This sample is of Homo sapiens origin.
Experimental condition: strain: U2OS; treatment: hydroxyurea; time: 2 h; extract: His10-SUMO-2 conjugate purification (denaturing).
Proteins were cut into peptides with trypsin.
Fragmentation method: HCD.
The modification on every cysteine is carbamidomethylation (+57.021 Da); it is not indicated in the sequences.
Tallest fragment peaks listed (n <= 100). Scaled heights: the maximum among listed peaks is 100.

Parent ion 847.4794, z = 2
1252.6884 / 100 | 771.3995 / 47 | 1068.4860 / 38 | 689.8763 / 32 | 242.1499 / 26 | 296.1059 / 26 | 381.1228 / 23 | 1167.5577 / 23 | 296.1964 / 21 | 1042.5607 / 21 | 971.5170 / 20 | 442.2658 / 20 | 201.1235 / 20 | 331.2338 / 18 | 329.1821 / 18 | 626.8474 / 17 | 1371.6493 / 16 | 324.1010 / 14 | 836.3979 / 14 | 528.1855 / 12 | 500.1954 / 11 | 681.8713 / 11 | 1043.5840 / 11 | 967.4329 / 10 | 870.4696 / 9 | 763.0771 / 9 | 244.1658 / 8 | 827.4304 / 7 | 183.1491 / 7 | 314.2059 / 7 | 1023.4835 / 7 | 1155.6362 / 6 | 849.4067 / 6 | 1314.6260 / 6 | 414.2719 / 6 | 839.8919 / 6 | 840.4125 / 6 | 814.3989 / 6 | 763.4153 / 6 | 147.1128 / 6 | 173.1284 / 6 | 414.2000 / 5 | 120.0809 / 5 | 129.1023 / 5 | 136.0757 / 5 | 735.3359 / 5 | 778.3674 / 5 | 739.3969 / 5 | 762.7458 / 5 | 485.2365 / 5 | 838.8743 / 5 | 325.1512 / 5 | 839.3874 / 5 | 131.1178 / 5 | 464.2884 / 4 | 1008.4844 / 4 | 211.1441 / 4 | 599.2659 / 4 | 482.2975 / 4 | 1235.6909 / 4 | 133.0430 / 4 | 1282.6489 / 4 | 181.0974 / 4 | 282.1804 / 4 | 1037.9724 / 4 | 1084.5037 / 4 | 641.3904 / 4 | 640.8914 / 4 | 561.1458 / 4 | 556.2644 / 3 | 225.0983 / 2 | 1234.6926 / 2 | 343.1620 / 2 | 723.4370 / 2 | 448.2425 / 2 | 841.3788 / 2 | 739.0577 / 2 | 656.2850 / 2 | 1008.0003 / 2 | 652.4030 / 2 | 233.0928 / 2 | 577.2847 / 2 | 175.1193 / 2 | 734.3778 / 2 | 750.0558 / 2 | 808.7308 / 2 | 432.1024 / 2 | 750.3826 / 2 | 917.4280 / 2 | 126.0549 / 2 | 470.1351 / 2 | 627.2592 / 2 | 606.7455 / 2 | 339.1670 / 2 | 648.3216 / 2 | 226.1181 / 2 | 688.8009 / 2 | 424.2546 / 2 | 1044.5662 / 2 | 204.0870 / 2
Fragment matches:
m/z 129.10: y1-H2O
m/z 147.11: y1
m/z 173.13: a2
m/z 201.12: b2
m/z 244.17: y2
m/z 282.18: internal PIA
m/z 296.20: b3-H2O
m/z 314.21: b3
m/z 329.18: internal SLQ
m/z 414.27: a4
m/z 424.25: b4-H2O
m/z 442.27: b4
m/z 482.30: internal PIATV
m/z 626.85: y13 2+
m/z 652.40: b6
m/z 681.87: y14-H2O 2+
m/z 723.44: b7
m/z 771.40: y8
m/z 870.47: y9
m/z 971.52: y10
m/z 1042.56: y11
m/z 1155.64: y12
m/z 1252.69: y13
Interpretation: ISLQPIATVPNGGTTPK, probability 0.99
Calculated mass: 1692.9410 Da
Precursor mass error: +1.9 ppm
Bond coverage: 10 of 16
Protein: E3 ubiquitin-protein ligase MSL2 (MSL2, Q9HCI7)
Location: 380-396
Taxon: Homo sapiens
Precursor neutral mass: 1692.944 Da
Residues the ladder does not order: I1-S2, P10-T15